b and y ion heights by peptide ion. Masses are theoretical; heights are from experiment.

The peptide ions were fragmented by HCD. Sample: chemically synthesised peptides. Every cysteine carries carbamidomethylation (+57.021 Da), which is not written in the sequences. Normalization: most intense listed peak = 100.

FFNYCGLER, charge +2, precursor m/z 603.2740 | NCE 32
#1 175.119[10] y1
#2 295.144[17] b2
#3 304.162[4] y2
#4 399.184[1] y6(2+)
#5 409.187[8] b3
#6 417.246[1] y3
#7 474.267[20] y4
#8 529.740[1] y8(2+)
#9 572.250[1] b4
#10 634.298[35] y5
#11 797.361[41] y6
#12 911.404[100] y7
#13 1058.472[17] y8

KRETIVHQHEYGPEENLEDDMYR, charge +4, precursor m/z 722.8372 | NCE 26
#1 175.119[16] y1
#2 338.182[11] y2
#3 469.223[9] y3
#4 471.205[6] y7(2+)
#5 493.588[12] b12(3+)
#6 525.939[7] b13(3+)
#7 565.315[6] b9(2+)
#8 568.953[43] b14(3+)
#9 584.250[31] y4
#10 611.967[48] b15(3+)
#11 629.836[10] b10(2+)
#12 649.982[85] b16(3+)
#13 687.676[32] b17(3+)
#14 699.277[99] y5
#15 711.368[26] b11(2+)
#16 730.691[8] b18(3+)
#17 739.879[48] b12(2+)
#18 828.319[100] y6
#19 852.926[48] b14(2+)
#20 917.448[59] b15(2+)
#21 941.403[29] y7
#22 974.469[75] b16(2+)
#23 1031.011[8] b17(2+)
#24 1055.446[14] y8

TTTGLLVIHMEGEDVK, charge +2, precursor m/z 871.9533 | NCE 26
#1 147.113[17] y1
#2 246.181[46] y2
#3 474.256[13] b5
#4 587.340[14] b6
#5 676.315[13] y6
#6 686.408[20] b7
#7 720.382[19] y13(2+)
#8 770.906[57] y14(2+)
#9 807.355[43] y7
#10 944.414[100] y8
#11 1057.498[91] y9
#12 1156.567[70] y10
#13 1196.634[14] b11
#14 1269.651[47] y11
#15 1497.725[33] b14

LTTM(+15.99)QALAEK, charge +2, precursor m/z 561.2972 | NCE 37
#1 147.113[76] y1
#2 215.139[45] b2
#3 276.155[46] y2
#4 316.187[3] b3
#5 330.190[1] y6(2+)
#6 347.193[100] y3
#7 403.707[15] y7(2+)
#8 454.231[18] y8(2+)
#9 460.277[71] y4
#10 463.222[3] b4
#11 504.755[2] y9(2+)
#12 531.314[76] y5
#13 591.281[2] b5
#14 659.372[75] y6
#15 662.318[7] b6
#16 775.402[1] b7
#17 806.408[42] y7
#18 907.455[34] y8
#19 1008.503[15] y9

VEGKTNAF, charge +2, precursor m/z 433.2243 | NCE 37
#1 166.086[100] y1
#2 229.118[46] b2
#3 237.123[19] y2
#4 286.140[3] b3
#5 315.166[19] b6(2+)
#6 351.166[4] y3
#7 452.214[8] y4
#8 515.282[4] b5
#9 580.309[11] y5
#10 629.325[2] b6
#11 637.330[28] y6
#12 700.362[3] b7
#13 766.373[11] y7

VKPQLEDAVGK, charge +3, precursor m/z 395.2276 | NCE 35
#1 147.113[42] y1
#2 204.134[100] y2
#3 228.171[9] b2
#4 303.203[34] y3
#5 325.223[2] b3
#6 374.240[25] y4
#7 453.282[4] b4
#8 478.756[13] y9(2+)
#9 489.267[36] y5
#10 542.803[14] y10(2+)
#11 566.366[2] b5
#12 618.309[21] y6
#13 731.393[11] y7
#14 810.436[3] b7
#15 859.452[4] y8
#16 881.473[3] b8
#17 956.505[7] y9

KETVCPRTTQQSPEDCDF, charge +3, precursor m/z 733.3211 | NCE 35
#1 166.086[100] y1
#2 258.145[19] b2
#3 281.113[45] y2
#4 436.226[2] b7(2+)
#5 441.144[12] y3
#6 458.261[10] b4
#7 537.274[5] b9(2+)
#8 556.171[3] y4
#9 601.303[19] b10(2+)
#10 618.292[11] b5
#11 665.333[37] b11(2+)
#12 708.849[54] b12(2+)
#13 757.375[5] b13(2+)
#14 782.266[18] y6
#15 821.896[17] b14(2+)
#16 869.298[3] y7
#17 879.410[22] b15(2+)
#18 959.425[11] b16(2+)
#19 972.493[2] b8
#20 1016.939[8] b17(2+)
#21 1073.541[8] b9
#22 1201.599[8] b10
#23 1329.658[5] b11
#24 1416.690[4] b12

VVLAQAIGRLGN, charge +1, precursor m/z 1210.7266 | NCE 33
#1 199.144[31] b2
#2 303.166[11] y3
#3 312.228[52] b3
#4 383.265[43] b4
#5 511.324[43] b5
#6 516.289[25] y5
#7 582.361[100] b6
#8 629.373[12] y6
#9 695.445[26] b7
#10 700.410[21] y7
#11 899.506[12] y9
#12 908.568[63] b9
#13 1021.652[14] b10
#14 1078.673[33] b11

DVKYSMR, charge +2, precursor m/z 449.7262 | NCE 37
#1 175.119[22] y1
#2 215.103[2] b2
#3 306.159[4] y2
#4 342.679[11] y5(2+)
#5 392.213[1] y6(2+)
#6 393.191[27] y3
#7 506.261[1] b4
#8 556.255[100] y4
#9 684.350[45] y5
#10 783.418[1] y6

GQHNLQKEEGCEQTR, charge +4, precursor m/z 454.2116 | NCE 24
#1 175.119[14] y1
#2 186.087[5] b2
#3 202.616[5] y3(2+)
#4 275.640[6] b5(2+)
#5 276.167[62] y2
#6 323.146[7] b3
#7 339.670[5] b6(2+)
#8 347.153[8] y5(2+)
#9 355.509[4] b9(3+)
#10 374.516[6] b10(3+)
#11 404.225[100] y3
#12 422.191[3] y10(3+)
#13 427.860[8] b11(3+)
#14 437.189[15] b4
#15 468.238[8] b8(2+)
#16 470.874[13] b12(3+)
#17 532.760[21] b9(2+)
#18 533.268[78] y4
#19 543.586[5] y13(3+)
#20 550.273[11] b5
#21 561.270[65] b10(2+)
#22 568.754[8] y9(2+)
#23 632.783[15] y10(2+)
#24 641.286[48] b11(2+)
#25 678.332[18] b6
#26 693.298[3] y5
#27 705.807[17] b12(2+)